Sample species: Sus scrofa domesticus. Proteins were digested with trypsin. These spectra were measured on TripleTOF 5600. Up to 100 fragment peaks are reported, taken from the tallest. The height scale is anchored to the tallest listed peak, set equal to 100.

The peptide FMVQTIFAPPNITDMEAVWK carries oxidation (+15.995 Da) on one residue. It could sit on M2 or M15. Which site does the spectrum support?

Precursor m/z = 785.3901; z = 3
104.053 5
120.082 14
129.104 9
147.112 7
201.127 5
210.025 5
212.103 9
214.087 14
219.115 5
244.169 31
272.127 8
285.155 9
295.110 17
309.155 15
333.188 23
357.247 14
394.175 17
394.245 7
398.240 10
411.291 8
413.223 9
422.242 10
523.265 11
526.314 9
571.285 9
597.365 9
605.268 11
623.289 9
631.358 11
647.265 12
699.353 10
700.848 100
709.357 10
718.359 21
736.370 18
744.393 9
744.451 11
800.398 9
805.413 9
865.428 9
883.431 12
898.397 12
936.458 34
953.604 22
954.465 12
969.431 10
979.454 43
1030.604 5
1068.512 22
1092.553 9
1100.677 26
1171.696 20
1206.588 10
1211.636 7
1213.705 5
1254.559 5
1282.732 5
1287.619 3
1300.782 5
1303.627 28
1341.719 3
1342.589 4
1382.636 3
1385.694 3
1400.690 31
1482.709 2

Assigned site M2: FM[Oxidation]VQTIFAPPNITDMEAVWK. y12++ at 700.848, y8 at 979.454 and y12 at 1400.690 will fit M2 but will not fit M15.

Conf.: 0.99
Peak annotations:
| m/z | ion |
|---|---|
| 104.053 | Imm-M |
| 120.082 | Imm-F |
| 147.112 | y1 |
| 212.103 | PN internal |
| 295.110 | b2 |
| 309.155 | PPN internal |
| 333.188 | y2 |
| 394.175 | b3 |
| 422.242 | PPNI internal |
| 605.268 | b5-H2O |
| 623.289 | b5 |
| 700.848 | y12++ |
| 718.359 | b6-H2O |
| 736.370 | b6 |
| 865.428 | b7-H2O |
| 883.431 | b7 |
| 936.458 | b8-H2O |
| 954.465 | b8 |
| 979.454 | y8 |
| 1092.553 | y9 |
| 1206.588 | y10 |
| 1303.627 | y11 |
| 1400.690 | y12 |